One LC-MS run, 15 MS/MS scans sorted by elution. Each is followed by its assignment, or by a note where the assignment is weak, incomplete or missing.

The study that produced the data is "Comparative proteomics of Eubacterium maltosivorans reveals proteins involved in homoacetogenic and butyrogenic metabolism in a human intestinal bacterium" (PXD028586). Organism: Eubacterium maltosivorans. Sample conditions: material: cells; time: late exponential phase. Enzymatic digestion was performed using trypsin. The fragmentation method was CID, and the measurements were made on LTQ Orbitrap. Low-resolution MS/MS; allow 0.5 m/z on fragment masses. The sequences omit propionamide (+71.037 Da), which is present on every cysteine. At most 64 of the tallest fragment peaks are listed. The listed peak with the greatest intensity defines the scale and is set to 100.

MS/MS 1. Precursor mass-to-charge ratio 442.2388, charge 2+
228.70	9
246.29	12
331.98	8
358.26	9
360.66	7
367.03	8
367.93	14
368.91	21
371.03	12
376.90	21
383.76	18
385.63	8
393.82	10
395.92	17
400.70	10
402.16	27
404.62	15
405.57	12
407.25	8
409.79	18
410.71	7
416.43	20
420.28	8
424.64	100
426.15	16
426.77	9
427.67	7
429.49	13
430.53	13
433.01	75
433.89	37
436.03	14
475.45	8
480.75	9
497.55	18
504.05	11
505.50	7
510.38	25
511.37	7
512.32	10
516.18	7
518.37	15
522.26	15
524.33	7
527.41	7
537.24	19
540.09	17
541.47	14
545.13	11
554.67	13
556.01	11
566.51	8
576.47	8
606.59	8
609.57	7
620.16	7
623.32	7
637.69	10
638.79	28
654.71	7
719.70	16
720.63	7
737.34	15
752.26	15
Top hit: MNKYTVK
P(correct): 60%
Next best: another sequence or form (prob. 40%)
Identified fragments: 246.29 y2 or b2, 376.90 y6++, 433.01 p-H2O++, 510.38 y4, 511.37 y4 M+1, 537.24 b4, 737.34 b6

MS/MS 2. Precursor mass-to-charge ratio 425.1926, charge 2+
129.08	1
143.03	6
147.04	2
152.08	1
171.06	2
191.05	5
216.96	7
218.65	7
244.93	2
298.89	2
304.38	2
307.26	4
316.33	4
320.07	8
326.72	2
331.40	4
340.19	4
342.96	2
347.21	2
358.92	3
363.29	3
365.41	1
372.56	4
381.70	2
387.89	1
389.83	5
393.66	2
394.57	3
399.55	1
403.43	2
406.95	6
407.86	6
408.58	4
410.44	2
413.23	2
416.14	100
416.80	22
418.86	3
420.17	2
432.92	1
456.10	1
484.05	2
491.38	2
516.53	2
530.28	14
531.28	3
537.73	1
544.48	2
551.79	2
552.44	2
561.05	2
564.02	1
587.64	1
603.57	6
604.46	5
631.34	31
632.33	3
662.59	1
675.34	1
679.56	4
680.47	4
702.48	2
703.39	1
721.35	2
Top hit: SMTPEER
P(correct): 75%
Next best: another sequence or form (prob. 25%)
Identified fragments: 191.05 a2, 320.07 b3, 416.14 p-H2O++, 530.28 y4, 531.28 y4 M+1, 631.34 y5, 632.33 y5 M+1

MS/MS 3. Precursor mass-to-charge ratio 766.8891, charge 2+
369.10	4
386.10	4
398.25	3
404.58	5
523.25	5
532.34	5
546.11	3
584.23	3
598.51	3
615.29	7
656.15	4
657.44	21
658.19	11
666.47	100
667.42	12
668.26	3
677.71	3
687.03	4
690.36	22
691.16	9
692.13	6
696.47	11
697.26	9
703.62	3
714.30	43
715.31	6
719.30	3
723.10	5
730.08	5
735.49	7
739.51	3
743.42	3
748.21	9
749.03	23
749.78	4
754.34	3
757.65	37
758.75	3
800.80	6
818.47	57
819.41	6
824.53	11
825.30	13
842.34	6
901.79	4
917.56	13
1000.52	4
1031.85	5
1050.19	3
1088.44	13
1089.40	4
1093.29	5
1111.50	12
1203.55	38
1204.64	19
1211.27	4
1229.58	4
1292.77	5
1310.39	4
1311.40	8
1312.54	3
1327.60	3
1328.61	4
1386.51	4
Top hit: not identified

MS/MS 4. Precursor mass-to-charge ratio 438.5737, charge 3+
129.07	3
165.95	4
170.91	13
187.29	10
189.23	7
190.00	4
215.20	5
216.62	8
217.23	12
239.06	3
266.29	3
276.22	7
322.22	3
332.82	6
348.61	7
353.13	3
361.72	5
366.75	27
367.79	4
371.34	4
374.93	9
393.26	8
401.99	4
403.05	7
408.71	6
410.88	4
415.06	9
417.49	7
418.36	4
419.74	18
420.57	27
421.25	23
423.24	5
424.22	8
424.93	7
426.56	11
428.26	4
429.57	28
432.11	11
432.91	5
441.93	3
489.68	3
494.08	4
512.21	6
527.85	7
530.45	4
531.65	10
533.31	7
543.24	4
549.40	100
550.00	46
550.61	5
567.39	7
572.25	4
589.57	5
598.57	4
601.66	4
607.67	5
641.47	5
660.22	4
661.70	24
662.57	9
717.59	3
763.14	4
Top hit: unidentified

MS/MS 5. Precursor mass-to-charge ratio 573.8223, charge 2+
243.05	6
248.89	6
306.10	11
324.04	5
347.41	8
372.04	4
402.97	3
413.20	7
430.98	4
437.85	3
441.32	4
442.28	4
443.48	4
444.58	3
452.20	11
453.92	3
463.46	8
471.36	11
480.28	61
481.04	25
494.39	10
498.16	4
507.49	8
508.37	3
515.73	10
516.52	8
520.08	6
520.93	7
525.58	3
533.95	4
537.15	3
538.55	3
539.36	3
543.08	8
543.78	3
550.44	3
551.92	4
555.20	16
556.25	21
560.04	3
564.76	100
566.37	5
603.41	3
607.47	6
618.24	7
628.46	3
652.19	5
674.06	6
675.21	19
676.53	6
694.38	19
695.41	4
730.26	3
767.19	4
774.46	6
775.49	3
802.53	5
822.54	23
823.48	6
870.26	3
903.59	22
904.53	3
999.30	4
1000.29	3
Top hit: TATAQAETIIK
P(correct): 45%
Next best: another sequence or form (prob. 55%)
Identified fragments: 564.76 p-H2O++, 603.41 y5, 774.46 b8, 775.49 b8 M+1, 802.53 y7

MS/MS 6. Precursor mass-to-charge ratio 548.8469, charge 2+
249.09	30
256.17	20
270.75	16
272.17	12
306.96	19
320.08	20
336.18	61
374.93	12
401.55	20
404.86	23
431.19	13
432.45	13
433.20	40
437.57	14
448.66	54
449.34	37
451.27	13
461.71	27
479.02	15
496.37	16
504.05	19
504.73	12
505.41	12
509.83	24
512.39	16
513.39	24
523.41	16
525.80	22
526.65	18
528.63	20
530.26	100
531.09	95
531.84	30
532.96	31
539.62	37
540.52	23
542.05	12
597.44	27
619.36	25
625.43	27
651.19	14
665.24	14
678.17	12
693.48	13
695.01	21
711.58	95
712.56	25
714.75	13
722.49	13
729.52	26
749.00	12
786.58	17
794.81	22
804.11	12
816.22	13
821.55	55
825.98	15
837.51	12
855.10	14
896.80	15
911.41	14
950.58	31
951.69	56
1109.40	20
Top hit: SLNAPVRVLK
P(correct): 65%
Next best: another sequence or form (prob. 35%)
Identified fragments: 448.66 y8++, 505.41 y9++, 539.62 p-H2O++, 597.44 y5-NH3, 711.58 y6, 712.56 y6 M+1, 837.51 b8, 950.58 b9

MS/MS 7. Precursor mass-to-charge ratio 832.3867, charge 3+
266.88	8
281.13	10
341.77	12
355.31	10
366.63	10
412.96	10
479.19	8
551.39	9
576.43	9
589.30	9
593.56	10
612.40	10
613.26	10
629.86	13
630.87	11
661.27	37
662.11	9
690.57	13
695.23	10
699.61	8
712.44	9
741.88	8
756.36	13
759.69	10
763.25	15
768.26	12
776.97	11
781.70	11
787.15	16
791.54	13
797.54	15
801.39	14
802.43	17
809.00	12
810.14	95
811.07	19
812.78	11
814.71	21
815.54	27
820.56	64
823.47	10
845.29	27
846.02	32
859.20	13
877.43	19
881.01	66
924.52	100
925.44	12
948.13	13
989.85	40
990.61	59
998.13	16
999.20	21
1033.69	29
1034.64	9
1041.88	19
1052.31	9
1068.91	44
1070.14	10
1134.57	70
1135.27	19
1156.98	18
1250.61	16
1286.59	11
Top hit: QVMASMSAAPAEAPSCACGDKVTK
P(correct): 90%
Species: Eubacterium maltosivorans
Identified fragments: 661.27 y12++, 802.43 b16++, 810.14 y15++, 845.29 y16++, 877.43 b9, 881.01 y17++, 924.52 y18++, 989.85 y19++, 1033.69 y20++, 1068.91 y21++, 1134.57 y22++, 1250.61 y11

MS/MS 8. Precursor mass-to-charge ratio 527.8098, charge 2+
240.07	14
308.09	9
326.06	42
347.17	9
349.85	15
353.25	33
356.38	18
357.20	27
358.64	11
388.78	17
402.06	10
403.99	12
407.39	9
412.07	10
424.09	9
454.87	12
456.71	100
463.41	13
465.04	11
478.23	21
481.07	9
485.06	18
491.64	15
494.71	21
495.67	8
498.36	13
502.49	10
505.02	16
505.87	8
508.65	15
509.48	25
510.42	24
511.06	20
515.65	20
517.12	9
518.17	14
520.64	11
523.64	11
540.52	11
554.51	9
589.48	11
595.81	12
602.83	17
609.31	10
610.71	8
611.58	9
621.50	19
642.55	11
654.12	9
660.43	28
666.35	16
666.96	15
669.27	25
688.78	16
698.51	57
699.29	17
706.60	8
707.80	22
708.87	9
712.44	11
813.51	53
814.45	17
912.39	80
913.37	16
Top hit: AAVDPVLLEK
P(correct): 70%
Next best: another sequence or form (prob. 30%)
Identified fragments: 349.85 y6++, 357.20 b4, 407.39 y7++, 456.71 y8++, 502.49 y4, 666.35 b7, 698.51 y6, 813.51 y7, 814.45 y7 M+1, 912.39 y8, 913.37 y8 M+1

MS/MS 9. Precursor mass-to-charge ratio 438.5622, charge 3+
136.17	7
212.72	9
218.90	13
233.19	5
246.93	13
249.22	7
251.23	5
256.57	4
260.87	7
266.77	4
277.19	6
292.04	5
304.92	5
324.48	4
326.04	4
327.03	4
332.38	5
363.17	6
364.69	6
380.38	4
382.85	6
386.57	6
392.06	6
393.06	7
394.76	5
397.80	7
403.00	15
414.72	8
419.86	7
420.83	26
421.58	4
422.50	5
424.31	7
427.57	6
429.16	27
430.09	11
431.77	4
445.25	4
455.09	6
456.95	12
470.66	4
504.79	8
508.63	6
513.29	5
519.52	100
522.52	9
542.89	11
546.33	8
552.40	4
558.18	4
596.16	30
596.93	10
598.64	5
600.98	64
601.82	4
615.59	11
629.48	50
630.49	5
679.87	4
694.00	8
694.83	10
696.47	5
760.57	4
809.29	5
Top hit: unidentified

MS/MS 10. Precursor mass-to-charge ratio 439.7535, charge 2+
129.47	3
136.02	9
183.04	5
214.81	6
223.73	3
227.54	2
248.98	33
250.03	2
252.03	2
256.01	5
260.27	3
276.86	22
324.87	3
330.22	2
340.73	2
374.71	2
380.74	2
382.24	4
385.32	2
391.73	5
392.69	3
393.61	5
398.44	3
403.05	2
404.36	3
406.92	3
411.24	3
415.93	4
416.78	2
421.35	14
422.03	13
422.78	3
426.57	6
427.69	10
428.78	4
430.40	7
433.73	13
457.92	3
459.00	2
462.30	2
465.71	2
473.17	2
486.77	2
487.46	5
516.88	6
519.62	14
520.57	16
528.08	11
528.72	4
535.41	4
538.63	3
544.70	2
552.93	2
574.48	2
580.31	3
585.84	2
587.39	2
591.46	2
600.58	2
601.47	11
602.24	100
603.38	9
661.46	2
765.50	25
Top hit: IYDLNLK
P(correct): 55%
Next best: another sequence or form (prob. 45%)
Identified fragments: 136.02 Imm-Y, 248.98 a2, 276.86 b2, 602.24 y5, 603.38 y5 M+1, 765.50 y6

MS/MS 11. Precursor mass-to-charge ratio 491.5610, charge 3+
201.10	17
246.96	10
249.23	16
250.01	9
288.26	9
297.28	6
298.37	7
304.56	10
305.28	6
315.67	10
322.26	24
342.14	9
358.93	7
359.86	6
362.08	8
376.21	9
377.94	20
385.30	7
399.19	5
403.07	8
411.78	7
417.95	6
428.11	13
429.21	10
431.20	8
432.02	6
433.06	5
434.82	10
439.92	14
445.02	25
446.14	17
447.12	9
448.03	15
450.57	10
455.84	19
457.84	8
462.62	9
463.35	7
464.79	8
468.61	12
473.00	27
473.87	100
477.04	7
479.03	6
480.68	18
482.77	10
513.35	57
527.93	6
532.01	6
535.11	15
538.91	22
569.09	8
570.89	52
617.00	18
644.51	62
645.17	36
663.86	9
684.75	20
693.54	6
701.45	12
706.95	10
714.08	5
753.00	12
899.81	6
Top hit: ANFDFDDFPKEK
P(correct): 85%
Next best: another sequence or form (prob. 15%)
Species: Eubacterium maltosivorans
Identified fragments: 305.28 a3, 439.92 y7++, 448.03 b4, 513.35 y8++, 570.89 y9++, 644.51 y10++, 663.86 b11++, 701.45 y11++

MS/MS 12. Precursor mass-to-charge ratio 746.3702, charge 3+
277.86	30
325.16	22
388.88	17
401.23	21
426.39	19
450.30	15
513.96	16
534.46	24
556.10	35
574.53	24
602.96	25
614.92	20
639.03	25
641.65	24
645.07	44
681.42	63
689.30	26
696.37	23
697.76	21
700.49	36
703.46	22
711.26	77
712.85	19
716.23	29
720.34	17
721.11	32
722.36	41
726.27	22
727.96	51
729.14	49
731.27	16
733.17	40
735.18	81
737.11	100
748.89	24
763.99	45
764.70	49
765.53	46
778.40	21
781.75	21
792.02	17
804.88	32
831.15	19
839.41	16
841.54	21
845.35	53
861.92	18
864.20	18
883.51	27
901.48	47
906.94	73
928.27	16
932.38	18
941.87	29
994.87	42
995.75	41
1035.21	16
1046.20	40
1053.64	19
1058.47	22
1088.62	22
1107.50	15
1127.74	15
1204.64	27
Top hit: none found

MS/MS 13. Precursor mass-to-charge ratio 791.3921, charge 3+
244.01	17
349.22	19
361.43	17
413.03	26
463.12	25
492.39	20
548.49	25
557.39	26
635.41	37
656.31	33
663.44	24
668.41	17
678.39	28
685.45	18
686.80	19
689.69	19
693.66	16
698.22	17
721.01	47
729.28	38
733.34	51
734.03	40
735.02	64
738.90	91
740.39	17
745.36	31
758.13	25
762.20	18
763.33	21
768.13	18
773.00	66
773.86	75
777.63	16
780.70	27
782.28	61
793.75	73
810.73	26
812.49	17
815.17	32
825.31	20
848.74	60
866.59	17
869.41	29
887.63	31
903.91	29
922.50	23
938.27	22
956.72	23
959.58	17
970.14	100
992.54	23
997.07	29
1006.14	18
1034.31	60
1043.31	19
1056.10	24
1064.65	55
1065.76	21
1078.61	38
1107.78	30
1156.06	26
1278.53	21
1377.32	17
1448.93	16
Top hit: no peptide assigned

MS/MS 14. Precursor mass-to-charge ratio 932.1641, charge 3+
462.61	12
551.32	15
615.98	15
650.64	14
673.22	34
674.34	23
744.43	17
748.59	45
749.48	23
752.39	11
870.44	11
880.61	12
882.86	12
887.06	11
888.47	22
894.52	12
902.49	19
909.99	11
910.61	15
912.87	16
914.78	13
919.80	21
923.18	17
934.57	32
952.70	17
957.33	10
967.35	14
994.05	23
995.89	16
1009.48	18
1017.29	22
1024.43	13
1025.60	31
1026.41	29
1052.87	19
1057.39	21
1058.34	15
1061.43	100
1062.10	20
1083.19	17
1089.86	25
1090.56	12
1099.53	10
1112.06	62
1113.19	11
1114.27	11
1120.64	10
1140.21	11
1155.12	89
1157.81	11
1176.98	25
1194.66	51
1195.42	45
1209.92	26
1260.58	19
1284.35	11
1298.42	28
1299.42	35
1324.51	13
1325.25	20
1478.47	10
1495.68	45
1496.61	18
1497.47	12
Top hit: IKELNPEVVYIPDYYNVAGPIMQK with an M+1 precursor
P(correct): 90%
Identified fragments: 673.22 y6, 744.43 y7, 748.59 y13++, 909.99 b15-H2O++, 957.33 y9, 1025.60 b17++, 1061.43 b18++, 1120.64 y10, 1155.12 y20++, 1194.66 b21++, 1260.58 b22++, 1324.51 b23++, 1495.68 y13, 1496.61 y13 M+1

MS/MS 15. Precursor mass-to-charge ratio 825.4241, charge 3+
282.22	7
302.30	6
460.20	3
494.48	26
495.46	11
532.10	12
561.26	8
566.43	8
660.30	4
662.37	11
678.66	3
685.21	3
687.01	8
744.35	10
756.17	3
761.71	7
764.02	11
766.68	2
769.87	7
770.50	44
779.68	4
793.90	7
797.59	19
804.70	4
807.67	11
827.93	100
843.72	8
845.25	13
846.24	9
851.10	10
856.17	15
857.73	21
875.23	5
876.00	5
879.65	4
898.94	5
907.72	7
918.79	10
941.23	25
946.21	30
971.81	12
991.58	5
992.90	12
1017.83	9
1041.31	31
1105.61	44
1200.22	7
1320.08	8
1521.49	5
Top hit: M[Oxidation]CPIETPEGPNIGLIGSLATFAR
P(correct): 80%
Next best: another sequence or form (prob. 20%)
Identified fragments: 494.48 y4, 495.46 y4 M+1, 532.10 b4, 660.30 y6-H2O, 685.21 b12++, 744.35 b6-H2O or y15++, 770.50 b14++, 907.72 y18++, 971.81 y19++, 1041.31 b20++, 1105.61 y11